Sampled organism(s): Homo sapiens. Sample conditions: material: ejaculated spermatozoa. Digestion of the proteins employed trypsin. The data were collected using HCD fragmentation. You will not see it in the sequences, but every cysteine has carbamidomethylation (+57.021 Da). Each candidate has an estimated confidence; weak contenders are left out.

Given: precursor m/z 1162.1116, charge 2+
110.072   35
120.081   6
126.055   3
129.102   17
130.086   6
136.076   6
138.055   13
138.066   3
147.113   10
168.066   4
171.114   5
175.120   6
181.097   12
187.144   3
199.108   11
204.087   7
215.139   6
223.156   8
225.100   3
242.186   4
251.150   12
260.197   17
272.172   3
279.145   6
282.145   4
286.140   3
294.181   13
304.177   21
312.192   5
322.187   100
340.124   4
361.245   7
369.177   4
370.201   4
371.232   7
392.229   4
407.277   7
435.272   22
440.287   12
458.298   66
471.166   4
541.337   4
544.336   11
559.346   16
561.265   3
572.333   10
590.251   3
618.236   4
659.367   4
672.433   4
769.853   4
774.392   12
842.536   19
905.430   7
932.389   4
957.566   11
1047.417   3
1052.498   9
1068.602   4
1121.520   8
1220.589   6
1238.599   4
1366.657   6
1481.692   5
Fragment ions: 147.113 = y1 +K, 260.197 = y2 +L, 361.245 = y3 +T, 458.298 = y4 +P, 559.346 = y5 +T, 672.433 = y6 +L, 842.536 = y8 +GL, 957.566 = y9 +N[Deamidated], 322.187 = b3 +AIH, 435.272 = b4 +I, 572.333 = b5 +H, 659.367 = b6 +S, 774.392 = b7 +D, 905.430 = b8 +M, 1052.498 = b9 +F, 1238.599 = b11 +SV, 1366.657 = b12 +Q, 1481.692 = b13 +N[Deamidated], 769.853 = b14^2+ +G, 129.102 = y1-18, 130.086 = y1-17, 242.186 = y2-18, 440.287 = y4-18, 541.337 = y5-18, 1068.602 = y10-17, 304.177 = b3-18, 1121.520 = b10-18, 561.265 = b10-18^2+, 1220.589 = b11-18, 407.277 = a4, 544.336 = a5, 171.114 = int(GL), 181.097 = int(TP-18), 187.144 = int(LT-28), 199.108 = int(TP), 215.139 = int(LT), 223.156 = int(IH-28), 225.100 = int(HS), 251.150 = int(IH), 286.140 = int(N[Deamidated]GL), 294.181 = int(LTP-18), 312.192 = int(LTP), 340.124 = int(HSD), 471.166 = int(HSDM), 110.072 = immonium H, 120.081 = immonium F
Possible peptides:
1. AIHIHSDMFSVQN[Deamidated]GLLTPTLK | firm
Modifications: deamidation on N13; Monoisotopic mass: 2322.2042 Da; Matched intensity: 86%; From protein: Long-chain-fatty-acid--CoA ligase 6 (ACSL6, Q9UKU0); Residues: 655-675; Protein's organism: Homo sapiens; Order not fixed by the main ion series: A1-H3, S10-V11